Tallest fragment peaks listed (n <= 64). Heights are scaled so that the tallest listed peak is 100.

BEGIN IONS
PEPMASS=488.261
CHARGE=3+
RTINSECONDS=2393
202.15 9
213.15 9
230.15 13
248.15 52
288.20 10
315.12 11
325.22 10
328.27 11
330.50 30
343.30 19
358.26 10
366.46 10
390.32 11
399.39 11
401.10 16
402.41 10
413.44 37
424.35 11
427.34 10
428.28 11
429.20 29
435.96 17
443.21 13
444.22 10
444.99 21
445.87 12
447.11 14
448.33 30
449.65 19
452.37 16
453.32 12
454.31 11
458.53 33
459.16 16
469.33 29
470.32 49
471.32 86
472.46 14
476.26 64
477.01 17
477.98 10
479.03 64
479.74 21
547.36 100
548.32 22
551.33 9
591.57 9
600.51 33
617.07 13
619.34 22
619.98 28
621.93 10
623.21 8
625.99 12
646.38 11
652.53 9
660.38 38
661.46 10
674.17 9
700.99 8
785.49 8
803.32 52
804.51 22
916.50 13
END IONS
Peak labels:
b2	213.15
b3	328.27
b8++	402.41
b4	429.20
y4	448.33
b9++	458.53
y5	547.36
y5 13C	548.32
b12++	623.21
y12++	625.99
y6	660.38
y6 13C	661.46
b8	803.32
b8 13C	804.51
b9	916.50
Possible peptides:
#1 VLDTSTGEIVETAK - 99%
Chemical formula: C62H107N15O25
Explained intensity: 29%
Source protein: Small ribosomal subunit protein uS10 (rpsJ, A0A7W7ZB47)
Protein positions: 17-30
Order not fixed by the main ion series: V1-L2, S5-E8, E11-T12, A13-K14

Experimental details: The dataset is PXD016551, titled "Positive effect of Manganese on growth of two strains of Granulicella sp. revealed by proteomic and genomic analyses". Taxon: Granulicella sp. The sample: strain: WH15; genome: CP042596; material: cells (cytosolic protein extract); time: day 4 of growth; medium: PSYL5 medium. The peptides result from digestion with trypsin. Tandem mass spectra were obtained on LTQ Orbitrap Velos by means of CID fragmentation. Fragments were measured at unit resolution, so match them within 0.5 m/z.